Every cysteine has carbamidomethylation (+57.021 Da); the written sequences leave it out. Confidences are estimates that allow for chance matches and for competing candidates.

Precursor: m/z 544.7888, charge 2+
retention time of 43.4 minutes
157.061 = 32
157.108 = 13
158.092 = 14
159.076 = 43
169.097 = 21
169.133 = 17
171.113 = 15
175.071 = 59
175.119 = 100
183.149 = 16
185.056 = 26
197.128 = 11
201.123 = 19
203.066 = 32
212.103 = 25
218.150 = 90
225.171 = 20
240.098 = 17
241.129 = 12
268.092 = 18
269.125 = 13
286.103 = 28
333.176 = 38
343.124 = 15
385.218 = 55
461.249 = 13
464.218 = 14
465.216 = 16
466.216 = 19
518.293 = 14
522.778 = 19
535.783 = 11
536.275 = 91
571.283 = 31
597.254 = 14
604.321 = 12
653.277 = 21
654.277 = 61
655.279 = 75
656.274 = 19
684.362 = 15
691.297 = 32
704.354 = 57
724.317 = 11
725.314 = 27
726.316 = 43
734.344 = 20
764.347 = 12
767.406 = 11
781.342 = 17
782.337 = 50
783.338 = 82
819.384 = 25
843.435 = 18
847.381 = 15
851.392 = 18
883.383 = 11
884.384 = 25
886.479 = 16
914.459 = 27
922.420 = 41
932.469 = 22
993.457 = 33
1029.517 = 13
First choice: RIDGELTER (prob. 0.99)
PTMs: none; Formula: C44H77N15O17; Monoisotopic mass: 1087.5622 Da; Precursor error: +0.8 ppm; Share of listed intensity explained: 27%; Bonds covered: 6 of 8; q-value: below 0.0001; Taxon: Ruegeria pomeroyi; Neutral mass: 1087.563 Da
Peak assignments:
157.061 = 32 = ?
157.108 = 13 = y1-H2O
158.092 = 14 = y1-NH3
159.076 = 43 = ?
169.097 = 21 = ?
169.133 = 17 = ?
171.113 = 15 = ?
175.071 = 59 = ?
175.119 = 100 = y1
183.149 = 16 = ?
185.056 = 26 = ?
197.128 = 11 = ?
201.123 = 19 = ?
203.066 = 32 = ?
212.103 = 25 = ?
218.150 = 90 = ?
225.171 = 20 = ?
240.098 = 17 = ?
241.129 = 12 = ?
268.092 = 18 = ?
269.125 = 13 = ?
286.103 = 28 = ?
333.176 = 38 = ?
343.124 = 15 = ?
385.218 = 55 = b3
461.249 = 13 = ?
464.218 = 14 = ?
465.216 = 16 = ?
466.216 = 19 = ?
518.293 = 14 = y4
522.778 = 19 = ?
535.783 = 11 = precursor-H2O 2+
536.275 = 91 = precursor-NH3 2+
571.283 = 31 = b5
597.254 = 14 = ?
604.321 = 12 = ?
653.277 = 21 = ?
654.277 = 61 = ?
655.279 = 75 = ?
656.274 = 19 = ?
684.362 = 15 = b6
691.297 = 32 = ?
704.354 = 57 = y6
724.317 = 11 = ?
725.314 = 27 = ?
726.316 = 43 = ?
734.344 = 20 = ?
764.347 = 12 = ?
767.406 = 11 = b7-H2O
781.342 = 17 = ?
782.337 = 50 = ?
783.338 = 82 = ?
819.384 = 25 = y7
843.435 = 18 = ?
847.381 = 15 = ?
851.392 = 18 = ?
883.383 = 11 = ?
884.384 = 25 = ?
886.479 = 16 = ?
914.459 = 27 = b8
922.420 = 41 = ?
932.469 = 22 = y8
993.457 = 33 = ?
1029.517 = 13 = ?

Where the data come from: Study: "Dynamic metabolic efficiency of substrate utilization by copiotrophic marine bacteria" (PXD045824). The study's record names Alteromonas macleodii and Ruegeria pomeroyi DSS-3. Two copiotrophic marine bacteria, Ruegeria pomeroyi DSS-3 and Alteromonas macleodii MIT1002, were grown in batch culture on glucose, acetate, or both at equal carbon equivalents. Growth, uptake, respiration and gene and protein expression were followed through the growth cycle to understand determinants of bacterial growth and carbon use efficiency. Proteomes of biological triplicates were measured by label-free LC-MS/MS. Experimental condition: strain: DSS-3; material: cells; medium: acetate. Digestion: trypsin. Instrument used: Orbitrap Fusion.